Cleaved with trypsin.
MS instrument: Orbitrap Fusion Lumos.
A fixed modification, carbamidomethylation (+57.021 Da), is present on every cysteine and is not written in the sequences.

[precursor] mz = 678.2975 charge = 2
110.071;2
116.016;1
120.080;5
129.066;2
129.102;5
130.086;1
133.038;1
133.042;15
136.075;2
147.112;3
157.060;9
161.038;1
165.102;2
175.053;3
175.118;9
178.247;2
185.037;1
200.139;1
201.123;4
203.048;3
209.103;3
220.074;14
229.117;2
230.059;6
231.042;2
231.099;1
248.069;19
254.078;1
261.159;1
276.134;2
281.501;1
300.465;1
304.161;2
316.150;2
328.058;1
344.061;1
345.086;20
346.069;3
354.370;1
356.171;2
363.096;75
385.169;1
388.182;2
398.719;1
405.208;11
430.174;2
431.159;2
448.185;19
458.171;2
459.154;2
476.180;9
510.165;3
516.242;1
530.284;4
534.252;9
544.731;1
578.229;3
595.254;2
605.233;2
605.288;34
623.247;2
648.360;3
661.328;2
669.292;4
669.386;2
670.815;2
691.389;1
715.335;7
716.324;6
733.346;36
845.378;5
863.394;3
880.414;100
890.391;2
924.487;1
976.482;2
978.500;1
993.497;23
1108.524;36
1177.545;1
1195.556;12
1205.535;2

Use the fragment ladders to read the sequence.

Precursor record: m/z 678.2975 | charge 2+ | neutral mass 1354.580 Da.

y ladder from the C-terminus, baseline water + proton = 19.018:
y1 175.118: +156.100 = R
y2 304.161: +129.043 = E
y3 405.208: +101.047 = T
y4 534.252: +129.044 = E
y5 605.288: +71.036 = A
y6 733.346: +128.058 = Q
y7 880.414: +147.068 = F
y8 993.497: +113.083 = L/I
y9 1108.524: +115.027 = D
y10 1195.556: +87.032 = S
The last y ion falls 160.03 short of MH+, which corresponds to C(+57.02)

We read the b series from the N-terminus, starting from a proton (1.007):
b2 248.069: +247.062 = tentatively C(+57.02) + S, order unknown
b3 363.096: +115.027 = D
b4 476.180: +113.084 = L/I
b5 623.247: +147.067 = F

With a calculated mass of 1354.582 Da, CSDIFQAETER is the matched peptide. The steps do not tell L from I, so the letters chosen there are not shown by the ladders.

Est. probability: 0.99
Fragment ions:
175.118  y1
304.161  y2
405.208  y3
534.252  y4
605.288  y5
733.346  y6
880.414  y7
993.497  y8
1108.524  y9
1195.556  y10
248.069  b2
363.096  b3
476.180  b4
623.247  b5
388.182  y3-NH3
516.242  y4-H2O
715.335  y6-H2O
716.324  y6-NH3
863.394  y7-NH3
1177.545  y10-H2O
230.059  b2-H2O
345.086  b3-H2O
458.171  b4-H2O
605.233  b5-H2O
133.042  a1
220.074  a2
448.185  a4
595.254  a5
669.292  precursor-H2O++
201.123  internal-DI-CO
229.117  internal-DI
231.099  internal-ET
261.159  internal-IF
276.134  internal-FQ
316.150  internal-SDI
120.080  imm(F)